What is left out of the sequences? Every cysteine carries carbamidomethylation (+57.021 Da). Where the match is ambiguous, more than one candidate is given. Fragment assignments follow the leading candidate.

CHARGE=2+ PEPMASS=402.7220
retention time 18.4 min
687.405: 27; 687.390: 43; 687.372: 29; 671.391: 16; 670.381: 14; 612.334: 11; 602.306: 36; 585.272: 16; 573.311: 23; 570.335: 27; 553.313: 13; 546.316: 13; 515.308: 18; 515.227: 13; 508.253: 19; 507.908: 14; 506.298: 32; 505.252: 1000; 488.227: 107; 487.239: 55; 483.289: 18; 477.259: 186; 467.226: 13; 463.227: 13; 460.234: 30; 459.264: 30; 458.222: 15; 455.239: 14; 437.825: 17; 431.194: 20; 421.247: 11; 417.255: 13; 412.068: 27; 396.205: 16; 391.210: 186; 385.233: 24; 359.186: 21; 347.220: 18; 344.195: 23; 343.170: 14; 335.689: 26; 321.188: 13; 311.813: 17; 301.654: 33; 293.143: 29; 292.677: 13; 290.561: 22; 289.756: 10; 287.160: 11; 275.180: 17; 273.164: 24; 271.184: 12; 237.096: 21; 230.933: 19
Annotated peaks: b4 (505.252); b3 (391.210); a4 (477.259); b4-NH3 (488.227); b4-H2O (487.239); b5 (602.306); b5++ (301.654); b5-NH3++ (293.143); y5 (570.335); y5-NH3 (553.313)
Interpretation: SFRNPLA
Reliability: moderate, 80%
Next best: other [very weak, 20%]
Observed mass: 803.429 Da

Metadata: Source species: Ovis aries. Digestion enzyme: trypsin. Instrument of acquisition: timsTOF Pro.